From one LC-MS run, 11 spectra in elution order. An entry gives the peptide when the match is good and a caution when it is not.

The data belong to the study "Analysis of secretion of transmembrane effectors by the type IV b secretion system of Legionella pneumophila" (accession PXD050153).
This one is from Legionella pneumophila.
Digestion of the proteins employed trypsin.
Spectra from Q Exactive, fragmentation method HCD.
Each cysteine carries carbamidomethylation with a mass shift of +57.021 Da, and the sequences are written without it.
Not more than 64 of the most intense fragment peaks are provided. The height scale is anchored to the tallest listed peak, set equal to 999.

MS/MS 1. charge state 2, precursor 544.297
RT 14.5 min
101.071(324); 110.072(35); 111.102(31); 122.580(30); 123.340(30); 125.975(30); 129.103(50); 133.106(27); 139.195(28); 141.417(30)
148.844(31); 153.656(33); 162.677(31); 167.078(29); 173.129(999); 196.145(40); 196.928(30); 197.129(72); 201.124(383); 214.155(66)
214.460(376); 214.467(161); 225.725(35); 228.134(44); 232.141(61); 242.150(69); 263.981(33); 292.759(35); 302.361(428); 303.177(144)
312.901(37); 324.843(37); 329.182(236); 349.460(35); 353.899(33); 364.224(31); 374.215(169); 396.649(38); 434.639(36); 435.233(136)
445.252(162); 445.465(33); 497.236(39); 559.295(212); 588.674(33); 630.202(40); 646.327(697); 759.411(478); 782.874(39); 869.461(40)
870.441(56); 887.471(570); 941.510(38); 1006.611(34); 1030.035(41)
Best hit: no confident match

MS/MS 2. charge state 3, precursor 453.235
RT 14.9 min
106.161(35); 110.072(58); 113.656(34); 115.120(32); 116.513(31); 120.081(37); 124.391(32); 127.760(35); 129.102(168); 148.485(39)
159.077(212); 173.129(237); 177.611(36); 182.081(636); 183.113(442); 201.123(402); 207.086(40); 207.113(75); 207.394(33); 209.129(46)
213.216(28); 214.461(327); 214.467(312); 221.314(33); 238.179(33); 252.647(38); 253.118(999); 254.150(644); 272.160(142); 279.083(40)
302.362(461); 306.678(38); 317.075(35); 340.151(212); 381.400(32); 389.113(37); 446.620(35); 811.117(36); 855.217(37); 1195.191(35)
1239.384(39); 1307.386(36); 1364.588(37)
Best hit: unassigned

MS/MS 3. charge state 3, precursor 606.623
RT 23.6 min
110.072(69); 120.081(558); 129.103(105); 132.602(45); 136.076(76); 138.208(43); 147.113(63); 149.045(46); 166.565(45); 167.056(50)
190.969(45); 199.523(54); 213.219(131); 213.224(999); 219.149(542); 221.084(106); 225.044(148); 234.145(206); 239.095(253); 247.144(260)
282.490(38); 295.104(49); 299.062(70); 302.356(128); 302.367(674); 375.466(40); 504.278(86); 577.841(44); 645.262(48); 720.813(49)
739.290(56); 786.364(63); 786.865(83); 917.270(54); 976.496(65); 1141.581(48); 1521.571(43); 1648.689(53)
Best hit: VFIDDDHTEIEAAQSK
ID confidence: high, 90%
Alternatives: none in contention
Modified residues: none
Molecular formula: C78H120N20O30
Explained intensity: 39%
Backbone bonds with an ion: 5 of 15
Order not fixed by the main ion series: V1-F2, I3-H7, T8-E11, A12-Q14
Matched peaks: [(110.072, "imm(H)"), (120.081, "imm(F)"), (129.103, "y1-18"), (147.113, "y1"), (219.149, "a2"), (234.145, "y2"), (247.144, "b2"), (504.278, "y5"), (720.813, "y13-18^2+"), (786.364, "y14^2+"), (786.865, "y14^2+ iso1"), (976.496, "y9")]

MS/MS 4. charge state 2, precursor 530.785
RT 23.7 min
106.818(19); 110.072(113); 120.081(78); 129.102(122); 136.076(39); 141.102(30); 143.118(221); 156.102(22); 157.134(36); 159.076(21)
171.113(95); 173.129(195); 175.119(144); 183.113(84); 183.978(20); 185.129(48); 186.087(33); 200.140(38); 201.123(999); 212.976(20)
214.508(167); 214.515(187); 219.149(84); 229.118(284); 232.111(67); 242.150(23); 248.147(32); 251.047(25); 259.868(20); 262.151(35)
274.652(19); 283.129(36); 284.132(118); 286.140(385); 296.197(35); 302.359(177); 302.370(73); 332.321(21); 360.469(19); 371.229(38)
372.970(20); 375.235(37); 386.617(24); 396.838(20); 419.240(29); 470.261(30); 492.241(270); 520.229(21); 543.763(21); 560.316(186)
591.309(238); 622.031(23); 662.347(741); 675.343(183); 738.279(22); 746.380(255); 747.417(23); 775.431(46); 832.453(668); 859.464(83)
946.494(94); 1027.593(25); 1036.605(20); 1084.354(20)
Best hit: no confident match

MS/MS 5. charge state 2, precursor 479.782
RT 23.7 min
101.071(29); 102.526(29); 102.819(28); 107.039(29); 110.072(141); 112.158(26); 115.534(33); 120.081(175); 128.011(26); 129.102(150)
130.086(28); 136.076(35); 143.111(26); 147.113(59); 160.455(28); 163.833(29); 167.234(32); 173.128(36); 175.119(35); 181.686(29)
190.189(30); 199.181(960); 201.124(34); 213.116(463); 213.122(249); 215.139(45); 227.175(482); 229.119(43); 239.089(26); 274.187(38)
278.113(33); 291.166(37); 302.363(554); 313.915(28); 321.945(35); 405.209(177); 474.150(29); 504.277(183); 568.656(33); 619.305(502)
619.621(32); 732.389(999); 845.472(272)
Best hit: IILDISER
ID confidence: high, 90%
Alternatives: none in contention
Modified residues: none
Molecular formula: C42H75N11O14
Explained intensity: 56%
Backbone bonds with an ion: 5 of 7
Order not fixed by the main ion series: I5-E7
Matched peaks: [(173.128, "internal IS-28"), (175.119, "y1"), (199.181, "a2"), (201.124, "internal IS"), (227.175, "b2"), (229.119, "internal LD"), (504.277, "y4"), (619.305, "y5"), (732.389, "y6"), (845.472, "y7")]

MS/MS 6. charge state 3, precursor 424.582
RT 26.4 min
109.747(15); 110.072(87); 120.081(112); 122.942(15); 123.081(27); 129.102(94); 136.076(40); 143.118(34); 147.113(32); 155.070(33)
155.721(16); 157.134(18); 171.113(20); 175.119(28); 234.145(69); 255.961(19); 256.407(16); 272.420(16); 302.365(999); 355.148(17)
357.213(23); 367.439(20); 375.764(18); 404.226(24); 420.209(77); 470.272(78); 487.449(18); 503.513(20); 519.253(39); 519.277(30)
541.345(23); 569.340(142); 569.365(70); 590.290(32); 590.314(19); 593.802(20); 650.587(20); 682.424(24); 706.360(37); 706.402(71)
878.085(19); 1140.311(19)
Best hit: RLEAVLAVADSK
ID confidence: very high, 98%
Alternatives: none in contention
Modified residues: none
Molecular formula: C55H98N16O18
Explained intensity: 23%
Backbone bonds with an ion: 7 of 11
Protein match: ATP-dependent protease subunit HslV (hslV, Q5ZXU1)
Order not fixed by the main ion series: R1-A4, A9-D10
Matched peaks: [(129.102, "y1-18"), (147.113, "y1"), (234.145, "y2"), (420.209, "y4"), (470.272, "b4"), (519.277, "y5"), (541.345, "a5"), (569.340, "b5"), (590.314, "y6"), (682.424, "b6")]

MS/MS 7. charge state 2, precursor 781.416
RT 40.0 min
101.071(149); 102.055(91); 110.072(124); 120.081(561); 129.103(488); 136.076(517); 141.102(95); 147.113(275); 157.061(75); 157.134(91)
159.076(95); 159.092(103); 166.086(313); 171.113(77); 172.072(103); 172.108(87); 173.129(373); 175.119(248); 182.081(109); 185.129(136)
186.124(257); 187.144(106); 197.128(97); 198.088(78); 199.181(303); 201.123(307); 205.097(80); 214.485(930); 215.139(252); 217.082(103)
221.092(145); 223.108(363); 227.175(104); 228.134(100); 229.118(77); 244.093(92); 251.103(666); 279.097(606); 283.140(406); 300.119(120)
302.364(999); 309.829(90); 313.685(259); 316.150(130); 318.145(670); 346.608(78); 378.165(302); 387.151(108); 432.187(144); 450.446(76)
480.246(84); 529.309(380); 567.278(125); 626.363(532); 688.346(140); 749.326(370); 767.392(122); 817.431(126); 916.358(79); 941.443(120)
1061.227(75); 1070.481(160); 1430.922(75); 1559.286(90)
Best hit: not identified

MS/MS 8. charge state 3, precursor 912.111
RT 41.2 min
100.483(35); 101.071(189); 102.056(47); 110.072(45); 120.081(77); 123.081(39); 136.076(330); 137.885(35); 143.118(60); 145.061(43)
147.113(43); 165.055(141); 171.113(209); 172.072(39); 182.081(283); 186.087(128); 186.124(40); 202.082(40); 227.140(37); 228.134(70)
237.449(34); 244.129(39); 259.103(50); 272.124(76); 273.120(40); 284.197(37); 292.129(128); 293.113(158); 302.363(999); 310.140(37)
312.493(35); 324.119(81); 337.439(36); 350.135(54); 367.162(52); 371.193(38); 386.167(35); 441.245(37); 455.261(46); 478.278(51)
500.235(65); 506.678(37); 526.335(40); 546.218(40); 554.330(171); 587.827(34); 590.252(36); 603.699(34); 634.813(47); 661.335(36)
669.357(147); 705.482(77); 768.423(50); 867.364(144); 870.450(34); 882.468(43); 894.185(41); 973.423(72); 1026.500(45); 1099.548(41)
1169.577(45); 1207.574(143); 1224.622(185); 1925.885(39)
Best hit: none found

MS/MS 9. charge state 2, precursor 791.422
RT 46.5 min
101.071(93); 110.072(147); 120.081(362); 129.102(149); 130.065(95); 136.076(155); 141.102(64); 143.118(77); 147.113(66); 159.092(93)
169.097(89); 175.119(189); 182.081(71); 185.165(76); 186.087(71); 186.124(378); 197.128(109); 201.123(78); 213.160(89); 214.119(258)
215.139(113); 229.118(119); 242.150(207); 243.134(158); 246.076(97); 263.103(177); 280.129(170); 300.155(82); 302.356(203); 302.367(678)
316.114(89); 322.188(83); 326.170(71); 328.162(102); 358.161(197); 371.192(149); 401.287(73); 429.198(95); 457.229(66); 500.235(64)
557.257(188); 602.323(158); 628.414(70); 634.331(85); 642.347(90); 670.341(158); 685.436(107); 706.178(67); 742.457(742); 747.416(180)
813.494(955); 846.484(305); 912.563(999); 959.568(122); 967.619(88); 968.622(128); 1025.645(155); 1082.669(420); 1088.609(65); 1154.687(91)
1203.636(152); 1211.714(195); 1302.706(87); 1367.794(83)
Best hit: no peptide assigned

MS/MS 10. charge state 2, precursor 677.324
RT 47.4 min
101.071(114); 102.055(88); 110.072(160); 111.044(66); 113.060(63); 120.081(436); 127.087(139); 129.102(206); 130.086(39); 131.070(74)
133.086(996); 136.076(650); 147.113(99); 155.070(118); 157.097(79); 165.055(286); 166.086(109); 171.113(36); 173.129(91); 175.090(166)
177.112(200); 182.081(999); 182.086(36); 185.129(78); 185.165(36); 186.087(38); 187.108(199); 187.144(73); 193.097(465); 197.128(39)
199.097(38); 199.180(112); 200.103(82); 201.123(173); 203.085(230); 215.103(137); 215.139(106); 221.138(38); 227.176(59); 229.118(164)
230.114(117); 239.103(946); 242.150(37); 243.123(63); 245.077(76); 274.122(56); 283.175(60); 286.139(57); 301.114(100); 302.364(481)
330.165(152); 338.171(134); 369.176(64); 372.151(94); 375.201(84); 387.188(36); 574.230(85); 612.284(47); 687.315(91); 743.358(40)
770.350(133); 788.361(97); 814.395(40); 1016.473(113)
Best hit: none found

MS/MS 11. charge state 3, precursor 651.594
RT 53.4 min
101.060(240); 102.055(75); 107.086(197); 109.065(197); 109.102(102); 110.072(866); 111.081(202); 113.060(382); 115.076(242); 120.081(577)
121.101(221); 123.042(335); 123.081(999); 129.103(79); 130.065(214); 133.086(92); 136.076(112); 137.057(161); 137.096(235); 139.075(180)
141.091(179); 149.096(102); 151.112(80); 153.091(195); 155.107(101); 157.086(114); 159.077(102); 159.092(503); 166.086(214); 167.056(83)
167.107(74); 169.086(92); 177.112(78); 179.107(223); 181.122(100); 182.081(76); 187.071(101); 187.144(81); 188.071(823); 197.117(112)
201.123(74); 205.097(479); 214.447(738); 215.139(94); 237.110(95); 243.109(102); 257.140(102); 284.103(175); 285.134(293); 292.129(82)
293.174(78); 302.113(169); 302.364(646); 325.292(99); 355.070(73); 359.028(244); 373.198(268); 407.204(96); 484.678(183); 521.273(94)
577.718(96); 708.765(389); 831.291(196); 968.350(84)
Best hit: none found